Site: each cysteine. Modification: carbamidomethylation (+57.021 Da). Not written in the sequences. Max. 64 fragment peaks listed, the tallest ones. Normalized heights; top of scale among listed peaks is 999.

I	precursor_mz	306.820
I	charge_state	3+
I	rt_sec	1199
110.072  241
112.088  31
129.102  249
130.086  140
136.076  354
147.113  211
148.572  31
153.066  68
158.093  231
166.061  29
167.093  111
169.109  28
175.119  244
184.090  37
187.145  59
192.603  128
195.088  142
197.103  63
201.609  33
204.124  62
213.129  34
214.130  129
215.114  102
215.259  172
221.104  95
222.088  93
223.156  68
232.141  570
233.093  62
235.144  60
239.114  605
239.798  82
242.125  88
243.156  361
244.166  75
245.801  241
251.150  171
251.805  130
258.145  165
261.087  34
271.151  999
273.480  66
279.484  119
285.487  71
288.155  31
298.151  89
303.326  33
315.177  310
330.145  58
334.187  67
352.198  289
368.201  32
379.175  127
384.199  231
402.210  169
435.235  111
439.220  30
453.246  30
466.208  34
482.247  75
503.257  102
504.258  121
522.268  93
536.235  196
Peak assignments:
110.072 → H immonium
112.088 → R-NH3 immonium
158.093 → y1-NH3
175.119 → y1
214.130 → y2-H2O
215.114 → y2-NH3
221.104 → b2-H2O
232.141 → y2
239.114 → b2
285.487 → precursor-CH4SO³⁺
315.177 → y3-CH4SO
334.187 → b3-H2O
352.198 → b3
379.175 → y3
402.210 → y4-CH4SO
435.235 → b4-H2O
453.246 → b4
466.208 → y4
503.257 → y5-CH4SO
522.268 → b5-H2O
Proposed peptide: THLTSM(ox)GR (99%)
PTMs: oxidation on M6; Elemental formula: C36H63N13O13S; Intensity explained: 39%; Backbone bonds with an ion: 6 of 7; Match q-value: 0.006; Order not shown by the fragments: T1-H2

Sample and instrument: Protease used: trypsin.